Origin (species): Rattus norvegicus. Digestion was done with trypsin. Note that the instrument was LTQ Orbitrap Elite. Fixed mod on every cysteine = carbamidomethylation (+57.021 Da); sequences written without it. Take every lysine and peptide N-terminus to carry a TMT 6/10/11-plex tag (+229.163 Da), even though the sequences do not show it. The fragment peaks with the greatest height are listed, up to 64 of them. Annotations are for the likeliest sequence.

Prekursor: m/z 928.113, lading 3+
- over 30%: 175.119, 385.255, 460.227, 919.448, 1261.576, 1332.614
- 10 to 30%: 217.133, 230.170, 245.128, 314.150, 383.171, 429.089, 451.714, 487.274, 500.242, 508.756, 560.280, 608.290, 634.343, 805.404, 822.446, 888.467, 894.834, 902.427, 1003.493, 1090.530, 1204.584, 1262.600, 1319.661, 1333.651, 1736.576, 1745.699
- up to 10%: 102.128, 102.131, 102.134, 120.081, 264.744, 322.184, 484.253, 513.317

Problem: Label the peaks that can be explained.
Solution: y1 at 175.119, y3 at 385.255, y4 at 513.317, y8 at 888.467, y9 at 1003.493, y10 at 1090.530, y12 at 1261.576, y13 at 1332.614, b2 at 487.274, b3 at 634.343, b5 at 805.404, b6 at 919.448, b6-NH3 at 902.427, internal-PF-CO at 217.133, internal-PF at 245.128, internal-GNNP at 383.171, Imm-F at 120.081, intact tag at 230.170

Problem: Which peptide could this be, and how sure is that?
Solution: {"EQFGNNPFSSLAGNSDNSSSQPLR": "99%"}

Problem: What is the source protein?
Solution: Ubiquilin-4 (Ubqln4, D4A3P1), residues 293 to 316.

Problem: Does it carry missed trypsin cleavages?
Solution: Missed sites: 0.

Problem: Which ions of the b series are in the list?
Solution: b2, b3, b5 and b6.

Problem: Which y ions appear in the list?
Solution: y1, y3, y4, y8, y9, y10, y12 and y13.